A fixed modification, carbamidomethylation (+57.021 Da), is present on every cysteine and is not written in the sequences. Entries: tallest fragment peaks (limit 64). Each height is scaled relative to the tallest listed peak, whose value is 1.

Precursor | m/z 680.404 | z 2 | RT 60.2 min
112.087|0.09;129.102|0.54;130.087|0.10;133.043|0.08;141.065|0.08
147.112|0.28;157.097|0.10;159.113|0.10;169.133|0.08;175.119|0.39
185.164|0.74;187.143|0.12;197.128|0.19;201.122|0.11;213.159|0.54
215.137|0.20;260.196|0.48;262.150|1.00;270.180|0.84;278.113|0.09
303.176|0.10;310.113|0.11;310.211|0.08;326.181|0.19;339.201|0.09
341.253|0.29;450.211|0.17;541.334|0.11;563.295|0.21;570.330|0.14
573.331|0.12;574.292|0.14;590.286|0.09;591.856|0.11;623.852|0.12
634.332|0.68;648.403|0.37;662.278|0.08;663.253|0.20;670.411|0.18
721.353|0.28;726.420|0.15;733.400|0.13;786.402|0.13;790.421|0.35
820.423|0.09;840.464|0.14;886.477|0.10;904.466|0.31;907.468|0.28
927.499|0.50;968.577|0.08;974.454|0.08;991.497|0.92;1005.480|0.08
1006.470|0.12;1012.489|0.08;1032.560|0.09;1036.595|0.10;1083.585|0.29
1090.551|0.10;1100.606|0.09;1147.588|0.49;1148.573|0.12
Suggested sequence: ITLSM(ox)KPVVDIK
Certainty: very likely
PTMs: oxidation on M5
Calculated mass: 1358.7843 Da
Cleavages seen: 6 of 11
Taxon: Marchantia polymorpha
Neutral mass: 1358.793 Da
Fragment annotation:
147.11,y(1)
260.20,y(2)
670.41,y(6)
1032.56,y(9)
573.33,y(10)^2+
623.85,y(11)^2+
215.14,b(2)
1100.61,b(10)
129.10,y(1)-18
130.09,y(1)-17
968.58,y(9)-64
541.33,y(10)-64^2+
591.86,y(11)-64^2+
197.13,b(2)-18
310.21,b(3)-18
1036.60,b(10)-64
1083.59,b(10)-17
187.14,a(2)
Likely co-fragmented peptide: VLGVSNGVALM(ox)QR, charge 2, m/z 680.37; its peaks: y(1) 175.12, b(2) 213.16, b(3) 270.18, y(2) 303.18, y(3) 450.21, y(4) 563.30, y(5) 634.33, y(6) 733.40, y(7) 790.42, y(8) 904.47, y(9) 991.50, y(11) 1147.59

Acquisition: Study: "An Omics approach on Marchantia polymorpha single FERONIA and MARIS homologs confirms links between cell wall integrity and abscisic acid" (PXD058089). Source organism: Marchantia polymorpha. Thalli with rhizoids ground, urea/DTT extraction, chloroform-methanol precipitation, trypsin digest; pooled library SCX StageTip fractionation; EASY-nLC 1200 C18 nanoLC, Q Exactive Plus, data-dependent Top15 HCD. Sample details: run type: fraction series; material: thallus with rhizoids; pooled conditions: Tak-1, Tak-2, Mpfer-1, Mpmri-1; extract: strong cation exchange fractionation; fraction: SCX fraction 7. enzyme=trypsin. The mass spectrometer used was Q Exactive Plus, with HCD as the fragmentation method.